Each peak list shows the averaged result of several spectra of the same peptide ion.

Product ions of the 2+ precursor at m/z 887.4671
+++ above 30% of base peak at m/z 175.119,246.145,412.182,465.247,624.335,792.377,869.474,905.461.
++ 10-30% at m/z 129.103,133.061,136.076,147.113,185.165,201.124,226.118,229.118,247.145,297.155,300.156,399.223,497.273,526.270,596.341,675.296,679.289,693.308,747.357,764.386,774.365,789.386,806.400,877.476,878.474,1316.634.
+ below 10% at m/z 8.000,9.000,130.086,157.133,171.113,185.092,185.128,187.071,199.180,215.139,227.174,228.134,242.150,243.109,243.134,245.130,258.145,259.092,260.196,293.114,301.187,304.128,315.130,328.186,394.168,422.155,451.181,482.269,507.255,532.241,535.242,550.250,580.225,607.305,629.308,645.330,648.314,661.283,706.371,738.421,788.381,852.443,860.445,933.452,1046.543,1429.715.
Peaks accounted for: 133.06 [y1 +N], 246.15 [y2 +I], 869.47 [y8], 258.15 [b3 +VGT], 550.25 [b5 +YE], 679.29 [b6 +E], 792.38 [b7 +L], 905.46 [b8 +I], 1316.63 [b12], 1429.72 [b13 +L], 228.13 [y2-18], 229.12 [y2-17], 328.19 [y3-17], 852.44 [y8-17], 532.24 [b5-18], 661.28 [b6-18], 774.37 [b7-18], 129.10 [a2], 764.39 [a7], 877.48 [a8], 297.16 [int PQA], 300.16 [int ADL], 315.13 [int QAD], 399.22 [int ADLV], 412.18 [int PQAD], 422.16 [int YEE], 451.18 [int GTYE], 535.24 [int YEEL], 624.34 [int PQADLV], 136.08 [imm Y], 247.15 [y2 M+1]
First choice: VGTYEELIPQADLVIN
Conf.: 99%
Formula: C80H128N18O27 | Calculated monoisotopic mass: 1772.9196 Da | Bond coverage: 9 of 15 | Protein: Ketol-acid reductoisomerase (NADP(+)) (ilvC, P05793) | Location: 89-104 | Taxon: Escherichia coli | Residues whose order the peaks leave open: V1-T3, Y4-E5, P9-D12

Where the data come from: Taxonomy: Escherichia coli. Note that fragmentation was by HCD.